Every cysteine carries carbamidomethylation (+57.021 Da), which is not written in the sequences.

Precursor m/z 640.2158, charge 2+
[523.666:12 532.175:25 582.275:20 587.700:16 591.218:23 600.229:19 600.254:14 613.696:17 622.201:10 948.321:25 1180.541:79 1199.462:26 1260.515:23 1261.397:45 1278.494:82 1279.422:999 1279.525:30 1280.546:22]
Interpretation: SEDY(ph)MY(ph)RR
Assignment confidence: highly likely
Other contenders: n/a
Precursor error: +2.3 ppm
Matched intensity: 74%
Precursor neutral mass: 1278.417 Da
Peak identities: 523.666 [y6-NH3^2+] | 532.175 [y6^2+] | 587.700 [y7-H2O^2+] | 591.218 [prec-H3PO4^2+] | 948.321 [y5] | 1279.422 [prec]

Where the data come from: The specimen is from Homo sapiens. Sample conditions: strain: HEK293T; material: cell lysate; extract: TiO2 phosphopeptide enrichment. The digesting enzyme was trypsin.